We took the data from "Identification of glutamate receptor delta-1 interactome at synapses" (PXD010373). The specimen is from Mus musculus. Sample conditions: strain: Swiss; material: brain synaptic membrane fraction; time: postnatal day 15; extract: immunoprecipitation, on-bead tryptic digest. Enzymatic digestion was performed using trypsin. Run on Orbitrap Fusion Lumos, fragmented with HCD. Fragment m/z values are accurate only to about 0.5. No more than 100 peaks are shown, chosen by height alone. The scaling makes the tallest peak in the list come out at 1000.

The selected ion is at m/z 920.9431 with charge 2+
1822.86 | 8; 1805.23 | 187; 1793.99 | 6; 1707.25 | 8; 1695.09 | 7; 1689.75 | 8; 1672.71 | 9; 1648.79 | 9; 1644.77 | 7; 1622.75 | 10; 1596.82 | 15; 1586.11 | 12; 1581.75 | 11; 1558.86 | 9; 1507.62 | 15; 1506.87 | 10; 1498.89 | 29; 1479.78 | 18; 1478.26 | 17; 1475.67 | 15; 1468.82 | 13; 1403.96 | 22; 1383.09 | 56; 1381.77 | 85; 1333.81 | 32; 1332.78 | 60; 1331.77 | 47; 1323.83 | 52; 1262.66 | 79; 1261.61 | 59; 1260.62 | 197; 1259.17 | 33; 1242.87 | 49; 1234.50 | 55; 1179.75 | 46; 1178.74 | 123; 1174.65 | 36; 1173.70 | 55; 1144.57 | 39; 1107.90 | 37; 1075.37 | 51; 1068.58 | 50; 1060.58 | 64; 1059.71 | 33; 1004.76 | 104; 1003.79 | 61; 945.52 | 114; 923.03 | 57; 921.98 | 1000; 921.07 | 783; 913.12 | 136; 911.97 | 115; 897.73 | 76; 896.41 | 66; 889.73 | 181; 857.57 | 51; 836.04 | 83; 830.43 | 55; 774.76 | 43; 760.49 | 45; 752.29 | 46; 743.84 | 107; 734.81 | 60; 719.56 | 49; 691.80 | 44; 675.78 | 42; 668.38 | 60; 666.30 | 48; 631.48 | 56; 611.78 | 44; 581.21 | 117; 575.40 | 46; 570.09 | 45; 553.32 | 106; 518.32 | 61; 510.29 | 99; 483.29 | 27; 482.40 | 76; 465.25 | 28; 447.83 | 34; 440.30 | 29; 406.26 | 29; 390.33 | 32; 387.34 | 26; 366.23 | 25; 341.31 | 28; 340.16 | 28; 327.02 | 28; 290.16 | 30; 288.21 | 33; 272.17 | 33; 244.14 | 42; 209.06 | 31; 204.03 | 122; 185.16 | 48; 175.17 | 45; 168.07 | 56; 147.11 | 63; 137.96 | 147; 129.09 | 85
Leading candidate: GLSDHASLDGQELGAQSR, probability 0.99
Chemical formula: C74H121N25O30
Monoisotopic mass: 1839.8711 Da
Precursor error: +0.3 ppm
Cleavages seen: 12 of 17
Neutral mass: 1839.872 Da
Order taken from the database: G1-L2, S3-D4, G10-Q11, G14-A15, Q16-S17
Identified fragments: {"175.17": "y(1)", "244.14": "y(2)-H2O", "390.33": "y(3)", "510.29": "b(5)", "518.32": "y(5)", "553.32": "a(6)", "581.21": "b(6)", "631.48": "y(6)", "666.30": "y(13)²⁺", "668.38": "b(7)", "734.81": "y(14)²⁺", "760.49": "y(7)", "836.04": "y(16)²⁺", "896.41": "b(9)", "911.97": "p-H2O²⁺", "945.52": "y(9)", "1060.58": "y(10)", "1173.70": "y(11)", "1174.65": "y(11) M+1", "1260.62": "y(12)", "1261.61": "y(12) M+1", "1331.77": "y(13)", "1468.82": "y(14)", "1648.79": "b(17)-H2O"}